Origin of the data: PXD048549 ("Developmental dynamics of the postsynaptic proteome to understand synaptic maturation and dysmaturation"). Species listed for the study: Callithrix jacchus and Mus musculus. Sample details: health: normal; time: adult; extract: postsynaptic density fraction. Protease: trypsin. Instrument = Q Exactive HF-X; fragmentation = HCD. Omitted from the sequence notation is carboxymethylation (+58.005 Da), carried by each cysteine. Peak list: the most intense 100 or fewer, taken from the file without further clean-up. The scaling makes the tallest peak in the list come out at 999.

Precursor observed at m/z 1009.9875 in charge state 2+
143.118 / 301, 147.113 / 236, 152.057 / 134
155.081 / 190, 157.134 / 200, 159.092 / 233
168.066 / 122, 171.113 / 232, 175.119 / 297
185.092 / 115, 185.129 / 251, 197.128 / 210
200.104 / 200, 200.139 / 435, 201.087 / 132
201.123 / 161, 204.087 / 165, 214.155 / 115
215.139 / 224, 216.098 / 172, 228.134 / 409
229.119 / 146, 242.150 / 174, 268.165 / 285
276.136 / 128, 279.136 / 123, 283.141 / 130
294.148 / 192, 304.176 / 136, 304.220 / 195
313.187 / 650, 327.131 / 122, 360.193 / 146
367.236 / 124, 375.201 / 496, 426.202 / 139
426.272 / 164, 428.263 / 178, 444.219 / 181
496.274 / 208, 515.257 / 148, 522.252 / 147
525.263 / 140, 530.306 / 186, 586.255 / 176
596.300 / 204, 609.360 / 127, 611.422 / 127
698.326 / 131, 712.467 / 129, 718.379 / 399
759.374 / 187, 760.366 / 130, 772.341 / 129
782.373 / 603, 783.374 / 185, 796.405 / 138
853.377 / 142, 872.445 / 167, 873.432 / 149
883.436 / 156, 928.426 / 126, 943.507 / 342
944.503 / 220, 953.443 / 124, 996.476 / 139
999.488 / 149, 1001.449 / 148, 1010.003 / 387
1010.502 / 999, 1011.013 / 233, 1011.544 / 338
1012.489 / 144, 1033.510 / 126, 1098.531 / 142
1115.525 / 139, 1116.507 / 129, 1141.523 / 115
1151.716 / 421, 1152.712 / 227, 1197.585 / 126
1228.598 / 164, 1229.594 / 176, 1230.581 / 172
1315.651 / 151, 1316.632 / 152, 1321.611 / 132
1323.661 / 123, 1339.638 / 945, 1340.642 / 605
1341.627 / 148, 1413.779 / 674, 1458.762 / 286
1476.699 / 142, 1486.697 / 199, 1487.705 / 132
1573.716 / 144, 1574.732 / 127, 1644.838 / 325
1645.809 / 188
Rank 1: NLFASFPTEESSINSTFK (0.99)
Modifications: none; Elemental formula: C91H135N21O31; Calculated mass: 2017.9633 Da; Explained intensity: 23%; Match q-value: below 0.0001; From protein: E3 SUMO-protein ligase RanBP2 (RANBP2, A0A8I4A188); Measured neutral mass: 2017.960 Da; Order not shown by the fragments: N1-L2, P7-T8, S12-I13, N14-F17
Assigned peaks: y1 +K at 147.11, y5 at 596.30, y7 +SI at 796.41, y8 +S at 883.44, y9 +E at 1012.49, y10 +E at 1141.52, y12 +PT at 1339.64, y13 +F at 1486.70, y14 +S at 1573.72, b2 +NL at 228.13, b3 +F at 375.20, y12-H2O at 1321.61, b5-H2O at 515.26, b7-H2O at 759.37, b7-NH3 at 760.37, a2 at 200.14, y12 iso1 at 1340.64, y13 iso1 at 1487.71, y14 iso1 at 1574.73